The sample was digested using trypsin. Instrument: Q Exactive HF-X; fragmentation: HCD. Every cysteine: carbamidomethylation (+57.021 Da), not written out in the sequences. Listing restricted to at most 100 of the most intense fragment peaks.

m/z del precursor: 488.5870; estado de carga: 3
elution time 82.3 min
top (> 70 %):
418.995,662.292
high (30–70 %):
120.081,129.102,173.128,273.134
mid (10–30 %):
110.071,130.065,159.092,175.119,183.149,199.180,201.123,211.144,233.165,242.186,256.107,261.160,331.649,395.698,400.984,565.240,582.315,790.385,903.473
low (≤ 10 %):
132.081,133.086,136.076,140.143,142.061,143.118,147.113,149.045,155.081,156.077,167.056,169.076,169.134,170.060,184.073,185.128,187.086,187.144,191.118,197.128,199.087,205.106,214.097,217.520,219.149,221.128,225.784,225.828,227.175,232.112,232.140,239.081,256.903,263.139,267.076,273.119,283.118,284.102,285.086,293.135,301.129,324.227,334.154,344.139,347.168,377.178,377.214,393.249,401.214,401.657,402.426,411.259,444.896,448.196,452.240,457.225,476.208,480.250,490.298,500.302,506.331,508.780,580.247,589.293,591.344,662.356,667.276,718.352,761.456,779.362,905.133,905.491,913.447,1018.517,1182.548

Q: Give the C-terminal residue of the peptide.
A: Arginine (R).

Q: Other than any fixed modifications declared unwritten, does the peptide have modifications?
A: No, there is none to report.

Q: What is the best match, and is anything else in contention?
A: NWFILKPGMSDR
Chance of being right: 98%

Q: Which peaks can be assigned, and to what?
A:
ion	m/z
y6	662.292
a2	273.134
imm(F)	120.081
y1	175.119
imm(W)	159.092
y6++	331.649
y8	903.473
y10++	582.315
y7++	395.698
y7	790.385
y5	565.240
y9++	508.780
b2	301.129
b2-NH3	284.102
b3	448.196
y8++	452.240
b2-H2O	283.118
y2-NH3	273.119
y3	377.178

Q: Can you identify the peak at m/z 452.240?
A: The peak at m/z 452.240 comes from y8++, that is, the last 8 residues (LKPGMSDR), charge 2+.

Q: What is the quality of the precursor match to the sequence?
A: The calculated m/z equals 488.5870; accordingly, the error equals 0.0 ppm.

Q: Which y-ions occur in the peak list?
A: y1, y3, y5, y6, y7, y8, y9 and y10.